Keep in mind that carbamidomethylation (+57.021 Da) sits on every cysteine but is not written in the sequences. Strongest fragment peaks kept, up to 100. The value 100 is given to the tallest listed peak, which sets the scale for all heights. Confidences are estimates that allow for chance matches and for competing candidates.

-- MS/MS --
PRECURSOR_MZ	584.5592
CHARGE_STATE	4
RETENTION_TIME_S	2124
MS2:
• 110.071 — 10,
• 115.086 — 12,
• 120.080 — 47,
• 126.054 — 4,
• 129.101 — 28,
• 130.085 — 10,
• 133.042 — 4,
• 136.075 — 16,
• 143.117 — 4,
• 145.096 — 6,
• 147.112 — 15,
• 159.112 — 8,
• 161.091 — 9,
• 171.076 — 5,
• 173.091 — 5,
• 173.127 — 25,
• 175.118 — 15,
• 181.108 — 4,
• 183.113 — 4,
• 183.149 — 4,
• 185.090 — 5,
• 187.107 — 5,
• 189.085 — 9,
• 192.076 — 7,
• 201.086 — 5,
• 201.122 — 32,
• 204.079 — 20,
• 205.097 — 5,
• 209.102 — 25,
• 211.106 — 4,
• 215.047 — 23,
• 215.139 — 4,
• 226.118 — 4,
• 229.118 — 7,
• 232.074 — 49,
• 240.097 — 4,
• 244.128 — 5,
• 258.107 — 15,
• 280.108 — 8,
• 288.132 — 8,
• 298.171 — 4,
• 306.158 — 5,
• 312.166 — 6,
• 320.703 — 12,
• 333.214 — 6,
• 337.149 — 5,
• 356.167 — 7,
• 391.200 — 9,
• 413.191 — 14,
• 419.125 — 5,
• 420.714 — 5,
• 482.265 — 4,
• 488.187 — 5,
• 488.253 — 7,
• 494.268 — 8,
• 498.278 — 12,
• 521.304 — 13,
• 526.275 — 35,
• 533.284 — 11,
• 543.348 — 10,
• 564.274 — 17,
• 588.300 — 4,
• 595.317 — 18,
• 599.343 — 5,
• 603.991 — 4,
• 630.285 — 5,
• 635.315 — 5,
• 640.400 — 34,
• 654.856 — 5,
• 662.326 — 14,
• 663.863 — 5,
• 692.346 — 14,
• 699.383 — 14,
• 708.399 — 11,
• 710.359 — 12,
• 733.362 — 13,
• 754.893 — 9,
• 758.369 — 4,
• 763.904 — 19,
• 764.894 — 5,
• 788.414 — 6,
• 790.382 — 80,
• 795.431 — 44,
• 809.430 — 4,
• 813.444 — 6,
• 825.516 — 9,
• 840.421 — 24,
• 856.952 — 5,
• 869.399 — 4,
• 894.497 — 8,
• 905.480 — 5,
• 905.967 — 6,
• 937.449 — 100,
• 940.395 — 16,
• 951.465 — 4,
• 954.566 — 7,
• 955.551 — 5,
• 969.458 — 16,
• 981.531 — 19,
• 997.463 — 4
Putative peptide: AHFGLPSVEAEDKEGKPPISVK [99%]
Mass error: -6.1 ppm
Matched intensity: 34%
Backbone bonds with an ion: 16 of 21
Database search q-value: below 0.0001
Observed mass: 2334.208 Da
Annotated peaks: 110.07 [imm. H] | 120.08 [imm. F] | 129.10 [y1-H2O] | 130.09 [y1-NH3] | 147.11 [y1] | 181.11 [a2] | 209.10 [b2] | 215.14 [y4-NH3 2+] | 312.17 [b6 2+] | 320.70 [y6 2+] | 333.21 [y3] | 356.17 [b3] | 413.19 [b4] | 498.28 [a5] | 526.28 [b5] | 543.35 [y5] | 599.34 [y11 2+] | 603.99 [y17 3+] | 640.40 [y6] | 654.86 [y12-H2O 2+] | 663.86 [y12 2+] | 692.35 [b7-H2O] | 699.38 [y13 2+] | 710.36 [b7] | 754.89 [y14-H2O 2+] | 763.90 [y14 2+] | 809.43 [b8] | 813.44 [y15 2+] | 825.52 [y8] | 856.95 [y16 2+] | 905.48 [y17 2+] | 954.57 [y9] | 981.53 [y19-H2O 2+]
Probable second peptide in the scan: ACFGAENLMR, 2+, precursor 584.76. Ions: 175.12 [y1] | 232.07 [b2] | 306.16 [y2] | 533.28 [y4] | 662.33 [y5] | 733.36 [y6] | 790.38 [y7] | 937.45 [y8]

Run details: Species of origin: Homo sapiens. The study looks for interaction partners that may mediate oncogenesis driven by the FGFR3-TACC3 fusion in lung cancer. FLAG immunoprecipitates from A549 cells expressing FGFR3 or one of two FGFR3-TACC3 fusion variants (FTS, FTL) were analysed by label-free quantitative proteomics. Recorded for this sample: strain: A549; material: cell lysate immunoprecipitate; extract: anti-FLAG immunoprecipitation. Proteins were proteolysed with trypsin. The spectra come from Orbitrap Exploris 480, and fragmentation was by HCD.